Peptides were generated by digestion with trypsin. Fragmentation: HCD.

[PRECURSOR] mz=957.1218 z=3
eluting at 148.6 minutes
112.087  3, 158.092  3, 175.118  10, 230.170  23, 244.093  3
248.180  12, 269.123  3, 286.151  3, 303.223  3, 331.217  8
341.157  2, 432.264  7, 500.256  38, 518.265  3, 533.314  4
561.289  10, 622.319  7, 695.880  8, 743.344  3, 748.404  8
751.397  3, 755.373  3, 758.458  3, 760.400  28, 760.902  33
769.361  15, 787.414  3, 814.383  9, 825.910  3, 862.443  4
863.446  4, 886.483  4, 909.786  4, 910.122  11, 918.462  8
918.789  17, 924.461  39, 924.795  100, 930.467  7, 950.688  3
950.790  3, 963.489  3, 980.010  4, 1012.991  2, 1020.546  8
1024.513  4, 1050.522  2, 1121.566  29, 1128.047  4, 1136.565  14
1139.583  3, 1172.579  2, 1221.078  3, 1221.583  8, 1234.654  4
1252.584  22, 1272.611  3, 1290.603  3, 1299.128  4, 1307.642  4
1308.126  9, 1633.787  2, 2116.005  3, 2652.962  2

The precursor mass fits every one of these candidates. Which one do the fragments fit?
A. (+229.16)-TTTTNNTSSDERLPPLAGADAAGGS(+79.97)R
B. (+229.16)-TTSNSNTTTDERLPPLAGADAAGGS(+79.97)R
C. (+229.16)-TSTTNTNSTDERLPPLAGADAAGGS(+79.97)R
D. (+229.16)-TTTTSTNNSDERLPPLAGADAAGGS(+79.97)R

A

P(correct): 0.99
Labelled peaks:
175.118,y1+
331.217,b1+
432.264,b2+
533.314,b3+
748.404,b5+
862.443,b6+
963.489,b7+
1050.522,b8+
1252.584,b10+
769.361,b12++
825.910,b13++
1136.565,b20++
158.092,y1-NH3+
500.256,y6-H3PO4+
743.344,y9-H3PO4+
814.383,y10-H3PO4+
1024.513,y12-H3PO4+
1121.566,y13-H3PO4+
561.289,y13-H3PO4++
1234.654,y14-H3PO4+
695.880,y15-H3PO4++
760.400,y16-H3PO4++
1221.078,y25-H3PO4++
1633.787,b13-NH3+
1128.047,b20-NH3++
1299.128,b25-H3PO4++
303.223,a1+
924.461,precursor-H3PO4+++
244.093,int GAD
286.151,int ER
112.087,imm. R-NH3
230.170,intact tag
760.902,y16-H3PO4++ 13C
863.446,b6+ 13C
924.795,precursor-H3PO4+++ 13C
1221.583,y25-H3PO4++ 13C